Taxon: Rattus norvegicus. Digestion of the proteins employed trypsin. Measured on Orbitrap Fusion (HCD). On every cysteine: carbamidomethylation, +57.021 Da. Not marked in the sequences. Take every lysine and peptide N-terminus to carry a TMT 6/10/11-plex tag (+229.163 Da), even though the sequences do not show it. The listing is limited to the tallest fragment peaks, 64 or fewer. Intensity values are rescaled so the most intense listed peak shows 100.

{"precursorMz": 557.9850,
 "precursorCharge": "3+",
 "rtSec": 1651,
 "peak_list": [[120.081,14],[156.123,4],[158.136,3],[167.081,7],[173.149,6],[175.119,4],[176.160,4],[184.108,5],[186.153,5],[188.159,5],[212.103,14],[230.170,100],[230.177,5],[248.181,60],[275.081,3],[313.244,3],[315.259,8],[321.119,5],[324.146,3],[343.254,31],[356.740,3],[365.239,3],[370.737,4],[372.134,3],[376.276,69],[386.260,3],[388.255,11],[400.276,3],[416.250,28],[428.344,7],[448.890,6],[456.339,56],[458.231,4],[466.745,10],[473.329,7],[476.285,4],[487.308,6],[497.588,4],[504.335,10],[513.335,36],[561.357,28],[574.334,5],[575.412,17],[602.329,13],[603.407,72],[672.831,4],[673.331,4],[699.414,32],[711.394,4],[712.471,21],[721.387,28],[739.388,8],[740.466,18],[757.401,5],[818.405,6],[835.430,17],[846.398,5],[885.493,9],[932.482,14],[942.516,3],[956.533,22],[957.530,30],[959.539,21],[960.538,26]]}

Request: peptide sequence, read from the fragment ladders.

The precursor appears at m/z 557.9850 with charge 3+; its neutral mass is 1670.933 Da.

Reading from the C-terminal end, the y series starts at water plus a proton (19.018):
y1 376.276: +357.258 = K(+229.16)
y2 504.335: +128.059 = Q
y3 561.357: +57.022 = G
y4 721.387: +160.030 = C(+57.02)
y5 835.430: +114.043 = N
y6 932.482: +97.052 = P
Final y -> MH+: 739.46 = an unassigned stretch

Starting from a proton (1.007), the b series reads from the N-terminus:
b1 343.254: +342.247 = L/I with the terminal +229.16
b2 456.339: +113.085 = L/I
b3 603.407: +147.068 = F
b4 740.466: +137.059 = H

For the matched peptide, LLFHPNCGQK, the calculated mass is 1670.933 Da. Caveat: nothing in these steps tells L from I.

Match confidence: 0.99
Peak annotations:
| m/z | ion |
|---|---|
| 120.081 | imm F |
| 184.108 | internal PN-CO |
| 212.103 | internal PN |
| 230.170 | tag ion |
| 275.081 | internal NC |
| 315.259 | a1+ |
| 343.254 | b1+ |
| 370.737 | b4++ |
| 372.134 | internal PNC |
| 376.276 | y1+ |
| 428.344 | a2+ |
| 456.339 | b2+ |
| 458.231 | y6-NH3++ |
| 466.745 | y6++ |
| 476.285 | b6++ |
| 487.308 | y2-NH3+ |
| 504.335 | y2+ |
| 561.357 | y3+ |
| 575.412 | a3+ |
| 603.407 | b3+ |
| 712.471 | a4+ |
| 721.387 | y4+ |
| 740.466 | b4+ |
| 818.405 | y5-NH3+ |
| 835.430 | y5+ |
| 932.482 | y6+ |